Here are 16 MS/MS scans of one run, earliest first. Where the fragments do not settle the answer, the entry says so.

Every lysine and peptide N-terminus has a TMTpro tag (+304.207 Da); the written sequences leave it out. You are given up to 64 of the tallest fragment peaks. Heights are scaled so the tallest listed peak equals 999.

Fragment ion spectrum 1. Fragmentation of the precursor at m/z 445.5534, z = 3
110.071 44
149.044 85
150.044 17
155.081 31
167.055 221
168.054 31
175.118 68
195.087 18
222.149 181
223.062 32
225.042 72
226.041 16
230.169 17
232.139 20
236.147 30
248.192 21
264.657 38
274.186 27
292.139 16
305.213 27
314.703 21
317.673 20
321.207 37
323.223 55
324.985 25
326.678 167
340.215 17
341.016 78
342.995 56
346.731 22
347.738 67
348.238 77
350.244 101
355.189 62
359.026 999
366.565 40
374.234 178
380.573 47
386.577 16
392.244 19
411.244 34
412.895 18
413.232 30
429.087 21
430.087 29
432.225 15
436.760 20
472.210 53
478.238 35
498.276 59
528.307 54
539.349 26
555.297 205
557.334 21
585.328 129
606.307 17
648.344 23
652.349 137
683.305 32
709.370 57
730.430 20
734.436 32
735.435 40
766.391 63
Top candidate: S(+79.97)PGGPGSHVR
Certainty: very high
What each peak is: H immonium = 110.07, y(1) = 175.12, y(2) = 274.19, whole tag = 305.21, y(6)-H2O++ = 317.67, y(6)++ = 326.68, y(7)++ = 355.19, y(3) = 411.24, parent-H3PO4+++ = 412.90, y(9)++ = 432.23, b(1) = 472.21, internal PGSHV = 478.24, y(4) = 498.28, b(3)-H3PO4 = 528.31, y(5) = 555.30, b(4)-H3PO4 = 585.33, y(6) = 652.35, b(4) = 683.31, y(7) = 709.37, y(8) = 766.39

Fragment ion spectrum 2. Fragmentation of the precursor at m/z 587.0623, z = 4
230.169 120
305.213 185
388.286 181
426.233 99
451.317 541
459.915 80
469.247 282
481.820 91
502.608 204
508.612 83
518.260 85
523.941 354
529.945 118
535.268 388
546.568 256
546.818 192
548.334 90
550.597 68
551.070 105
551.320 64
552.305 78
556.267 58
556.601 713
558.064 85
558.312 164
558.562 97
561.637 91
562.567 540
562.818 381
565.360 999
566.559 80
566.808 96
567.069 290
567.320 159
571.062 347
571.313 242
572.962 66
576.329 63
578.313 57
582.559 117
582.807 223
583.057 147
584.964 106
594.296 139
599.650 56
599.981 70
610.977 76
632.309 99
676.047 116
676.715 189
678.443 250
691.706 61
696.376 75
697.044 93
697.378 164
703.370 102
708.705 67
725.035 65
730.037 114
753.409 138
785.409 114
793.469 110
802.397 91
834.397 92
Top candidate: KRS(+79.97)SEEM(+15.99)DLNK
Certainty: high
Not ruled out: KRSS(+79.97)EEM(+15.99)DLNK - very low
The site of the modification is ambiguous.
What each peak is under the best match: whole tag = 305.21, b(5)+++ = 426.23, y(1) = 451.32, b(6)+++ = 469.25, b(3)-H3PO4++ = 481.82, b(7)+++ = 518.26, y(2)-NH3 = 548.33, b(8)+++ = 556.60, parent-H3PO4++++ = 562.57, parent-H3PO4++++ M+1 = 562.82, y(2) = 565.36, parent-CH4SO++++ = 571.06, parent-CH4SO++++ M+1 = 571.31, parent-H2O++++ = 582.56, parent-NH3++++ = 582.81, parent-NH3++++ M+1 = 583.06, b(9)+++ = 594.30, b(10)+++ = 632.31, y(3) = 678.44, b(6)++ = 703.37, b(8)-H3PO4++ = 785.41, y(4) = 793.47, b(8)++ = 834.40

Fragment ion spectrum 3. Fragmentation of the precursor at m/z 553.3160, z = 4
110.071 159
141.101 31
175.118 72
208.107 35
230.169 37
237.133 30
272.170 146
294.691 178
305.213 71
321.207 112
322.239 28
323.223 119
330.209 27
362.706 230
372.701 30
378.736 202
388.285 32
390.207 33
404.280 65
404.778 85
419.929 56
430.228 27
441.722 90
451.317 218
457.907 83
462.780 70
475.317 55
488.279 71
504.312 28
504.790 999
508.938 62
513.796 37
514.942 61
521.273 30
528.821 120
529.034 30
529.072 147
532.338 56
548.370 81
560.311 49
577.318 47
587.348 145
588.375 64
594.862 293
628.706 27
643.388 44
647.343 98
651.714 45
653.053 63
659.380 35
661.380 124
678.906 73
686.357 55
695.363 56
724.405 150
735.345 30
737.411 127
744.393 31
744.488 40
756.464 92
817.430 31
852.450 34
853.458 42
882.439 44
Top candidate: AKPAET(+79.97)PAPAHK
Certainty: very high
What each peak is: H immonium = 110.07, y(2)++ = 294.69, whole tag = 305.21, y(3)++ = 330.21, y(4)++ = 378.74, b(2)++ = 404.78, y(1) = 451.32, y(6)++ = 462.78, parent-H3PO4++++ = 528.82, parent-H3PO4++++ M+1 = 529.07, y(2) = 588.38, b(6)-H3PO4++ = 594.86, b(7)-H3PO4++ = 643.39, b(8)-H3PO4++ = 678.91, y(4) = 756.46

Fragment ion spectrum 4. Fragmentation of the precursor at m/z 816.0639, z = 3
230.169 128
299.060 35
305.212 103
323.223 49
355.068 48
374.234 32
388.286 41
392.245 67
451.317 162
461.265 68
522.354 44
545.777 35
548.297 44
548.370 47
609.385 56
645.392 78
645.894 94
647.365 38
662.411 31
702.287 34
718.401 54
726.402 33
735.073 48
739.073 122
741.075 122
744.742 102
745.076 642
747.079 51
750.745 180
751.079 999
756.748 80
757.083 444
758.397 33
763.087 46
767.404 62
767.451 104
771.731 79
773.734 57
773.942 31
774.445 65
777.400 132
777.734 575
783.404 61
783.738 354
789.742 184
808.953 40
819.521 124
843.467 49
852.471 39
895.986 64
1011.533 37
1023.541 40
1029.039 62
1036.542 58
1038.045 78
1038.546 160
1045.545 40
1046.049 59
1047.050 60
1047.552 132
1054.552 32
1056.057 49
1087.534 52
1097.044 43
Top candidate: SS(+79.97)SSS(+79.97)QESLNRPLSAK
Certainty: very low
Not ruled out: SS(+79.97)SS(+79.97)SQESLNRPLSAK - very low; SSS(+79.97)SS(+79.97)QESLNRPLSAK - very low; SSS(+79.97)S(+79.97)SQESLNRPLSAK - very low
The site of the modification is ambiguous.
What each peak is under the best match: whole tag = 305.21, b(1) = 392.25, y(1) = 451.32, b(2)-H3PO4 = 461.27, y(2) = 522.35, b(3)-H3PO4 = 548.30, y(3) = 609.39, y(9)++ = 645.39, y(9)++ M+1 = 645.89, y(11)++ = 773.94, parent-H3PO4+++ = 783.40, y(5) = 819.52

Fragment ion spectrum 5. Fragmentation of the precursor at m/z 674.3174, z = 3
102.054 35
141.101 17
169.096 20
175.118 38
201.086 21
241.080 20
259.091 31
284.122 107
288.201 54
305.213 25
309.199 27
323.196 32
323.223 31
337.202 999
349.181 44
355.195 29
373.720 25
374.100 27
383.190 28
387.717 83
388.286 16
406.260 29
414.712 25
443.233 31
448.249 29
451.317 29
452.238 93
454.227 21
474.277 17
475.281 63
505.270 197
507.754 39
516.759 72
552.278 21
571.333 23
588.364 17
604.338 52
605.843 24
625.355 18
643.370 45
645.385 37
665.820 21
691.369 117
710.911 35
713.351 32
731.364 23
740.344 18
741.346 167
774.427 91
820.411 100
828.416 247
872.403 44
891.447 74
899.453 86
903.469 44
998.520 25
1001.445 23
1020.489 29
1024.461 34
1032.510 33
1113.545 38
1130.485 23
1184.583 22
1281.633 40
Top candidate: TLS(+79.97)GEEEAESVGVSSR
Certainty: high
What each peak is: E immonium = 102.05, y(1) = 175.12, whole tag = 305.21, y(3) = 349.18, b(1) = 406.26, y(4) = 448.25, y(5) = 505.27, b(3)-H3PO4 = 588.36, y(6) = 604.34, b(4)-H3PO4 = 645.39, y(7) = 691.37, b(5)-H3PO4 = 774.43, y(8) = 820.41, b(5) = 872.40, y(9) = 891.45, b(6)-H3PO4 = 903.47, b(6) = 1001.45, y(10) = 1020.49, b(7)-H3PO4 = 1032.51, b(7) = 1130.49

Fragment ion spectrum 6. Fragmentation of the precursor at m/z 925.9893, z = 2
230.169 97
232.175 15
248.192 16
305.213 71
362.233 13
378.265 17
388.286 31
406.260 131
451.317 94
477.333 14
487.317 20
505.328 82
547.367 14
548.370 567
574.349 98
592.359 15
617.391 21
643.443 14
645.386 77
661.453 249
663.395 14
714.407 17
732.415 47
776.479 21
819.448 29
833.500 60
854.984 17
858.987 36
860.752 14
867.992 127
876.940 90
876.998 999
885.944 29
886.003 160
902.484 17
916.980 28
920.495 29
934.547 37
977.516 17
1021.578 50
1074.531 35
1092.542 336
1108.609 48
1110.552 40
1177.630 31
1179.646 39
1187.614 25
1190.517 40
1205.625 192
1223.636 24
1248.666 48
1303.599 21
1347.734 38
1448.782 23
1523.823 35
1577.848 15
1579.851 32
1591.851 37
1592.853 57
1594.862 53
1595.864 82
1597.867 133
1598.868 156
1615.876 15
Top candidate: TVS(+79.97)ASSTGDLPK
Certainty: moderate
Not ruled out: TVSAS(+79.97)STGDLPK - very low
The site of the modification is ambiguous.
What each peak is under the best match: whole tag = 305.21, a(1) = 378.27, b(1) = 406.26, y(1) = 451.32, a(2) = 477.33, b(2)-H2O = 487.32, b(2) = 505.33, y(2) = 548.37, b(3)-H3PO4 = 574.35, y(3)-H2O = 643.44, b(4)-H3PO4 = 645.39, y(3) = 661.45, b(5)-H3PO4 = 732.42, y(4) = 776.48, b(6)-H3PO4 = 819.45, y(5) = 833.50, parent-H3PO4++ = 877.00, parent-H2O++ = 916.98, b(7)-H3PO4 = 920.50, y(6) = 934.55, b(8)-H3PO4 = 977.52, y(7) = 1021.58, b(9)-H3PO4 = 1092.54, y(8) = 1108.61, y(9) = 1179.65, b(9) = 1190.52, b(10)-H3PO4 = 1205.63, y(10)-H3PO4 = 1248.67, b(10) = 1303.60, y(11)-H3PO4 = 1347.73

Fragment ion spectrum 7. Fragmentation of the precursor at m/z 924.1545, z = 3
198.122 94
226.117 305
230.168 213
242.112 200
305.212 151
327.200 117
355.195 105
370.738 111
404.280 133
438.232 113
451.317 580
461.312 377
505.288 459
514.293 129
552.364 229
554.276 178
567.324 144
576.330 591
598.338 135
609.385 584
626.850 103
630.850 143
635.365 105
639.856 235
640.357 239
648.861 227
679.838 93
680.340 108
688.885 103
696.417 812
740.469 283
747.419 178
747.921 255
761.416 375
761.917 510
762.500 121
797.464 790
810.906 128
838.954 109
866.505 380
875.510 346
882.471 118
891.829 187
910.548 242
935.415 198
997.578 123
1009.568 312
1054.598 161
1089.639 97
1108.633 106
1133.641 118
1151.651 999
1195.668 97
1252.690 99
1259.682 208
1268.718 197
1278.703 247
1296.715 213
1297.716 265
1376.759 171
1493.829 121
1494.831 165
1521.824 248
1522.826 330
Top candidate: RPLS(+79.97)GPDVSTPQPGSLTSGTK
Certainty: very high
What each peak is: internal PQ-CO = 198.12, internal PQ = 226.12, internal PGS = 242.11, whole tag = 305.21, internal PGSL = 355.20, b(4)-H3PO4++ = 370.74, y(1) = 451.32, b(1) = 461.31, b(7)-H3PO4++ = 505.29, y(2) = 552.36, b(7)++ = 554.28, y(9)-H2O++ = 567.32, y(9)++ = 576.33, b(9)-H3PO4++ = 598.34, y(3) = 609.39, y(10)++ = 640.36, b(10)-H3PO4++ = 648.86, y(11)++ = 688.89, y(4) = 696.42, b(4)-H3PO4 = 740.47, b(12)-H3PO4++ = 761.42, b(12)-H3PO4++ M+1 = 761.92, y(5) = 797.46, y(6) = 910.55, y(7) = 997.58, b(7)-H3PO4 = 1009.57, y(8) = 1054.60, b(8)-H3PO4 = 1108.63, y(9)-H2O = 1133.64, y(9) = 1151.65, b(9)-H3PO4 = 1195.67, b(10)-H3PO4 = 1296.72, b(10)-H3PO4 M+1 = 1297.72, y(11) = 1376.76, b(12)-H3PO4 = 1521.82, b(12)-H3PO4 M+1 = 1522.83

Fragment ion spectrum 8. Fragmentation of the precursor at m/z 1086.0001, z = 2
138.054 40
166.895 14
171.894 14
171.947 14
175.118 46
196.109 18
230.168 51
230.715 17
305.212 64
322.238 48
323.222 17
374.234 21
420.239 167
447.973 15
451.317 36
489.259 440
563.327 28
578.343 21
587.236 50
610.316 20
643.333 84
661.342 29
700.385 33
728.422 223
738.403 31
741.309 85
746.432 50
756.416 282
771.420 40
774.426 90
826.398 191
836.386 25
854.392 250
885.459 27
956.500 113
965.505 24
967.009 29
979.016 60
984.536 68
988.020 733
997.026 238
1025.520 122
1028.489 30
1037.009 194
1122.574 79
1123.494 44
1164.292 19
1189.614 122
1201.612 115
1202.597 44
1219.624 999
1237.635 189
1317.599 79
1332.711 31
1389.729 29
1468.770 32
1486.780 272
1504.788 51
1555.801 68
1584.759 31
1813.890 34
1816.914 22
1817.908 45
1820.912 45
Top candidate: DS(+79.97)PGIPPS(+79.97)ANAHQLFR
Certainty: very high
What each peak is: y(1) = 175.12, whole tag = 305.21, b(1) = 420.24, b(2)-H3PO4 = 489.26, y(4) = 563.33, b(2) = 587.24, y(11)-H3PO4++ = 610.32, b(4)-H3PO4 = 643.33, y(5) = 700.39, b(4) = 741.31, b(5)-H3PO4 = 756.42, y(6) = 771.42, a(5) = 826.40, b(5)-H2O = 836.39, b(5) = 854.39, y(7) = 885.46, y(8) = 956.50, y(9)-H3PO4 = 1025.52, parent-H3PO4++ = 1037.01, y(10)-H3PO4 = 1122.57, y(9) = 1123.49, y(11)-H3PO4 = 1219.62, y(11) = 1317.60, y(12)-H3PO4 = 1332.71, y(13)-H3PO4 = 1389.73, y(14)-H3PO4 = 1486.78, y(14) = 1584.76

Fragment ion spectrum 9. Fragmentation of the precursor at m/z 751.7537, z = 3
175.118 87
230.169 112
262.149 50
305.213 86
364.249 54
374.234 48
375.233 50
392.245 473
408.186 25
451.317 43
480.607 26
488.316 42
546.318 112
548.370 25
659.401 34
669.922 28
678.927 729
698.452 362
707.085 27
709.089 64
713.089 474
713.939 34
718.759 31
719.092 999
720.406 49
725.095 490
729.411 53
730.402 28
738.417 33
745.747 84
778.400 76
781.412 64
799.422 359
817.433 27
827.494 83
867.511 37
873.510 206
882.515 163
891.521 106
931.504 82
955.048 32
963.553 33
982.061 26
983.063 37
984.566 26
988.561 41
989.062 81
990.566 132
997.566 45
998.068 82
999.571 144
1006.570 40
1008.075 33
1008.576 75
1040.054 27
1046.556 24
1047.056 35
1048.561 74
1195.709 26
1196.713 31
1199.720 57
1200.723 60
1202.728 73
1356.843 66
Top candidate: SPGPSS(+79.97)PKEPLLLSR
Certainty: very high
What each peak is: y(1) = 175.12, y(2) = 262.15, whole tag = 305.21, a(1) = 364.25, y(3) = 375.23, b(1) = 392.25, y(4) = 488.32, b(3) = 546.32, internal PKE = 659.40, y(9)-H2O++ = 669.92, y(9)++ = 678.93, y(6) = 698.45, parent-H3PO4+++ = 719.09, b(9)-H3PO4++ = 729.41, b(5) = 730.40, parent-H2O+++ = 745.75, b(9)++ = 778.40, b(6)-H3PO4 = 799.42, y(7) = 827.49, y(14)-H3PO4++ = 882.52, y(14)++ = 931.50, y(9) = 1356.84

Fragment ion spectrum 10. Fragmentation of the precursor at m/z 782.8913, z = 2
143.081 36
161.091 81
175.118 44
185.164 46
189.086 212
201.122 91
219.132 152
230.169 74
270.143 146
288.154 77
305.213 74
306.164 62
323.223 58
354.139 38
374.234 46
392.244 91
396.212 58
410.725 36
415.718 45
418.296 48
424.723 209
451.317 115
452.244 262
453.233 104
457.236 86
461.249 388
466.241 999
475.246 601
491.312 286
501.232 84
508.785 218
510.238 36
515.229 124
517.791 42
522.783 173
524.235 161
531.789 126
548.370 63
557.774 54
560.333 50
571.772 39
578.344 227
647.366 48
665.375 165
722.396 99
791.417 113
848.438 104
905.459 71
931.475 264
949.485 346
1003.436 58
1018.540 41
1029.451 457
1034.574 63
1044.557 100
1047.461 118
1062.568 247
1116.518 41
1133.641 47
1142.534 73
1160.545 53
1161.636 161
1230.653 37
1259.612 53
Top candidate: SVSSGS(+79.97)GTLVSTV
Certainty: very high
What each peak is: y(2)-H2O = 201.12, y(2) = 219.13, y(3)-H2O = 288.15, whole tag = 305.21, y(3) = 306.16, b(1) = 392.24, b(2) = 491.31, b(3)-H2O = 560.33, b(3) = 578.34, b(4)-H2O = 647.37, b(4) = 665.38, b(5) = 722.40, b(6)-H3PO4 = 791.42, b(7)-H3PO4 = 848.44, b(8)-H3PO4 = 949.49, b(8)-H2O = 1029.45, b(8) = 1047.46, b(9)-H3PO4 = 1062.57, b(9)-H2O = 1142.53, b(9) = 1160.55, b(10)-H3PO4 = 1161.64, b(10) = 1259.61

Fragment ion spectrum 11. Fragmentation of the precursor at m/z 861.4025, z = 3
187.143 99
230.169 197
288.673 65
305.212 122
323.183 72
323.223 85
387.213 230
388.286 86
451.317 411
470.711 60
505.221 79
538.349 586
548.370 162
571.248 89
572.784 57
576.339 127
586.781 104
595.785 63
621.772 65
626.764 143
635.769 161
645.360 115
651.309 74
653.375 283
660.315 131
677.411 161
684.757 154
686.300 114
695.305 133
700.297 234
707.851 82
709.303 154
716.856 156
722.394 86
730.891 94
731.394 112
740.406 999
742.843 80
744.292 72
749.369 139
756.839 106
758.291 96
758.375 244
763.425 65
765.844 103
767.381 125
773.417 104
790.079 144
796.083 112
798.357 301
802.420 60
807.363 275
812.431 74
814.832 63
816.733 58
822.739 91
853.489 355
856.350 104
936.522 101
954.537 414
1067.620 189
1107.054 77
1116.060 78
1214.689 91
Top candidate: RDS(+79.97)QS(+79.97)SNEFLTISDSK
Certainty: high
Not ruled out: RDS(+79.97)QSS(+79.97)NEFLTISDSK - very low
The site of the modification is ambiguous.
What each peak is under the best match: b(2)++ = 288.67, whole tag = 305.21, b(3)-H3PO4++ = 323.18, b(4)-H3PO4++ = 387.21, y(1) = 451.32, b(5)-H3PO4++ = 470.71, y(2) = 538.35, b(7)-H3PO4++ = 571.25, b(2) = 576.34, b(8)-H3PO4++ = 635.77, b(3)-H3PO4 = 645.36, y(3) = 653.38, b(8)++ = 684.76, b(9)-H3PO4++ = 709.30, y(4)-H2O = 722.39, y(4) = 740.41, b(9)++ = 758.29, b(10)-H3PO4++ = 765.84, b(4)-H3PO4 = 773.42, b(10)++ = 814.83, y(5) = 853.49, b(11)-H2O++ = 856.35, y(6)-H2O = 936.52, y(6) = 954.54, y(7) = 1067.62, y(8) = 1214.69

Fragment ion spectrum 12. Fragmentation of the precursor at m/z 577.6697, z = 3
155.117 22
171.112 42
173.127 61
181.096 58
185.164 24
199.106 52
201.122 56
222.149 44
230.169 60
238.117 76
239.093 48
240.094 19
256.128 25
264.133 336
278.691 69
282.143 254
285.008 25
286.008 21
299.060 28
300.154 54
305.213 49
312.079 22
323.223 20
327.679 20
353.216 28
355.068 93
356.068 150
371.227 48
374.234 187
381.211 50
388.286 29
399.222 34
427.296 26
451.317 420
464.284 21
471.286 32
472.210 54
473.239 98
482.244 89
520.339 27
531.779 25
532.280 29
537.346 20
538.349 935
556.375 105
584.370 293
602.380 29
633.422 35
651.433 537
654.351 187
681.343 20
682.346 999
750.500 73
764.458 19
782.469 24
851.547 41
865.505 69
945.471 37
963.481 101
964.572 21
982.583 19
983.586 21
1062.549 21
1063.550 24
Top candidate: S(+79.97)PLPTTVLSK
Certainty: very high
What each peak is: internal PT-CO = 171.11, internal TV-CO = 173.13, internal PT-H2O = 181.10, internal PT = 199.11, internal TV = 201.12, internal PTT-H2O = 282.14, internal PTT = 300.15, whole tag = 305.21, internal PTTV = 399.22, y(1) = 451.32, b(2)-H3PO4 = 471.29, b(1) = 472.21, y(2)-H2O = 520.34, y(2) = 538.35, b(3)-H3PO4 = 584.37, y(3)-H2O = 633.42, y(3) = 651.43, a(3) = 654.35, b(3) = 682.35, y(4) = 750.50, b(5)-H3PO4 = 782.47, y(5) = 851.55, b(6)-H2O = 963.48, b(7)-H3PO4 = 982.58, b(7)-H3PO4 M+1 = 983.59, b(7)-H2O = 1062.55, b(7)-H2O M+1 = 1063.55

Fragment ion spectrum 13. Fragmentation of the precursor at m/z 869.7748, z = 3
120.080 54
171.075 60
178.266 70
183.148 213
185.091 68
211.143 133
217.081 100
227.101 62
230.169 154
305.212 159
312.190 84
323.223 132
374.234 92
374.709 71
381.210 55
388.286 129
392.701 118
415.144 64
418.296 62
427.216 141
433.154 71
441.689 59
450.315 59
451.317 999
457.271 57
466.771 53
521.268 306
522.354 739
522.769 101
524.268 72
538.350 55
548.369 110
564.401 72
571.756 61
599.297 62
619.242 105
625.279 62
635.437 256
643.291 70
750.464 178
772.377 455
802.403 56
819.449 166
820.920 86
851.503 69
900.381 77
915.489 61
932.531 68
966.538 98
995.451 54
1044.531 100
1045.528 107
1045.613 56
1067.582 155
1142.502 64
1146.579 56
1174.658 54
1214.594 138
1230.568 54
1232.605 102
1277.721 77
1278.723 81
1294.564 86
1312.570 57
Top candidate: S(+79.97)M(+15.99)PPSLETSPITDTDLAK
Certainty: very high
What each peak is: internal PI-CO = 183.15, internal PS = 185.09, internal PI = 211.14, internal TD = 217.08, whole tag = 305.21, internal PIT = 312.19, internal PSLE = 427.22, internal TDTD = 433.15, y(1) = 451.32, b(2)-H3PO4 = 521.27, y(2) = 522.35, internal PPSLE = 524.27, b(2) = 619.24, y(3) = 635.44, internal PITDTD = 643.29, y(4) = 750.46, b(5)-H3PO4 = 802.40, y(5) = 851.50, b(5) = 900.38, b(6)-H3PO4 = 915.49, y(6) = 966.54, b(6)-H2O = 995.45, b(7)-H3PO4 = 1044.53, b(7)-H3PO4 M+1 = 1045.53, y(7) = 1067.58, b(7) = 1142.50, b(9)-H3PO4 = 1232.61, y(9) = 1277.72, y(9) M+1 = 1278.72, b(9)-H2O = 1312.57

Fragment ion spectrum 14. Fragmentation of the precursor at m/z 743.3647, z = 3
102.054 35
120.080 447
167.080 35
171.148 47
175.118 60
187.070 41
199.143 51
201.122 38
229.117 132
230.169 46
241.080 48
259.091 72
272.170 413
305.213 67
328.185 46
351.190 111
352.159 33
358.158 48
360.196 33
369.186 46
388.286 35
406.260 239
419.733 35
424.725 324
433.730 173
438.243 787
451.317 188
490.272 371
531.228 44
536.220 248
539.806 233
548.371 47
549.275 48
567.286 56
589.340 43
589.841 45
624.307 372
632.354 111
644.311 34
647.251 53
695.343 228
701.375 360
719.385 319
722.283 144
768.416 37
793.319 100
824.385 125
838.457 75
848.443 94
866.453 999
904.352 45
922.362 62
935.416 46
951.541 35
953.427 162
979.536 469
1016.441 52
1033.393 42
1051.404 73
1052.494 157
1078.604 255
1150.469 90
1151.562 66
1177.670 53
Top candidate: TPESFIVVEEAGEPS(+79.97)PR
Certainty: very high
What each peak is: E immonium = 102.05, F immonium = 120.08, internal VV-CO = 171.15, y(1) = 175.12, internal GE = 187.07, internal VV = 199.14, internal VE-CO = 201.12, internal VE = 229.12, internal EE-H2O = 241.08, internal EE = 259.09, y(2) = 272.17, whole tag = 305.21, internal VVE = 328.19, internal VEE = 358.16, b(1) = 406.26, y(4)-H3PO4 = 438.24, y(4) = 536.22, y(5)-H3PO4 = 567.29, y(6)-H3PO4 = 624.31, b(3) = 632.35, y(5)-H2O = 647.25, y(7)-H3PO4 = 695.34, b(4)-H2O = 701.38, b(4) = 719.39, y(6) = 722.28, y(7) = 793.32, y(8)-H3PO4 = 824.39, a(5) = 838.46, b(5)-H2O = 848.44, b(5) = 866.45, y(8)-H2O = 904.35, y(8) = 922.36, a(6) = 951.54, y(9)-H3PO4 = 953.43, b(6) = 979.54, y(9)-H2O = 1033.39, y(9) = 1051.40, y(10)-H3PO4 = 1052.49, b(7) = 1078.60, y(10) = 1150.47, y(11)-H3PO4 = 1151.56, b(8) = 1177.67

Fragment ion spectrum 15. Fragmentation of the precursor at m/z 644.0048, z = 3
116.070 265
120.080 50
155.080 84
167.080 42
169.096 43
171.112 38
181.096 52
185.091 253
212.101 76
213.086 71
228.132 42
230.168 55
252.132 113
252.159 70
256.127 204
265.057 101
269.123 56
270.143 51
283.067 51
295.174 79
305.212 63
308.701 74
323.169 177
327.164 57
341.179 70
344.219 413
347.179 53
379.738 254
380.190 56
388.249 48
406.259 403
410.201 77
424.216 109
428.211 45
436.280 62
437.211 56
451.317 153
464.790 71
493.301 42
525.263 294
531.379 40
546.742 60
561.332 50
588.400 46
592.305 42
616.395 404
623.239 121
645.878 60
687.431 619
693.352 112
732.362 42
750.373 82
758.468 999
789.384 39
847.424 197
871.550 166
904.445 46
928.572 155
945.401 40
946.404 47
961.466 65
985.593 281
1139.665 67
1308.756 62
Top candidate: TPLAALGGPGPAPTAAS(+79.97)P
Certainty: high
What each peak is: y(1) = 116.07, internal GP = 155.08, internal PA = 169.10, internal LG = 171.11, y(2)-H3PO4 = 185.09, internal GGP = 212.10, internal LGG = 228.13, internal PGP = 252.13, y(3)-H3PO4 = 256.13, y(2)-H2O = 265.06, internal GGPG = 269.12, internal APT = 270.14, y(2) = 283.07, whole tag = 305.21, internal PGPA = 323.17, y(4)-H3PO4 = 327.16, internal APTA = 341.18, b(1) = 406.26, y(5)-H3PO4 = 428.21, y(6)-H3PO4 = 525.26, a(3) = 588.40, b(3) = 616.40, y(6) = 623.24, b(4) = 687.43, y(8)-H3PO4 = 693.35, y(9)-H3PO4 = 750.37, b(5) = 758.47, y(10)-H3PO4 = 847.42, b(6) = 871.55, y(11)-H3PO4 = 904.45, b(7) = 928.57, y(10) = 945.40, y(10) M+1 = 946.40, y(12)-H3PO4 = 961.47, b(8) = 985.59, b(10) = 1139.67

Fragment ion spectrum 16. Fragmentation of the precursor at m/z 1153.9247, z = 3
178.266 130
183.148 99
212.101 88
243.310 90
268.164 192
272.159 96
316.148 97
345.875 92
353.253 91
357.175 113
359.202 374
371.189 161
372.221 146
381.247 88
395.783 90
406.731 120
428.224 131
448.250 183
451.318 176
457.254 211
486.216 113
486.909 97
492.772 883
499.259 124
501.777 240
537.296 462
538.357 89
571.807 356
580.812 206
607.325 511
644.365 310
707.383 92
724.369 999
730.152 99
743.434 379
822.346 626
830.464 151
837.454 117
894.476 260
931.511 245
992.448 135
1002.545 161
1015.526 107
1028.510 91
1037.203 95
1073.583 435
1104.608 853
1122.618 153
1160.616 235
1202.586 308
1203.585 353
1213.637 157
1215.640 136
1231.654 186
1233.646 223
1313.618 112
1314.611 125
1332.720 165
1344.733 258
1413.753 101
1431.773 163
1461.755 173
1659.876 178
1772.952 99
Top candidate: GPGQVSTAASALSLDLQEVEPLGLPQAS(+79.97)PSR
Certainty: very high
What each peak is: internal PLG = 268.16, internal SAL = 272.16, internal SLD = 316.15, internal DLQ = 357.18, y(3) = 359.20, internal LQE = 371.19, internal PLGL = 381.25, y(4)-H3PO4 = 428.22, internal DLQE = 486.22, y(5)-H3PO4 = 499.26, b(4) = 644.37, y(7)-H3PO4 = 724.37, b(5) = 743.43, y(7) = 822.35, b(6) = 830.46, y(8)-H3PO4 = 837.45, y(9)-H3PO4 = 894.48, b(7) = 931.51, y(9) = 992.45, b(8) = 1002.55, b(9) = 1073.58, y(11)-H3PO4 = 1104.61, b(10) = 1160.62, y(11) = 1202.59, y(11) M+1 = 1203.59, b(11)-H2O = 1213.64, b(11) = 1231.65, y(12)-H3PO4 = 1233.65, y(12)-H2O = 1313.62, y(12)-NH3 = 1314.61, y(13)-H3PO4 = 1332.72, b(12) = 1344.73, b(13)-H2O = 1413.75, b(13) = 1431.77, y(14)-H3PO4 = 1461.76, b(15) = 1659.88, b(16) = 1772.95

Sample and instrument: Sample conditions: fraction: 5. Protein cleavage by trypsin. Fragmentation: HCD.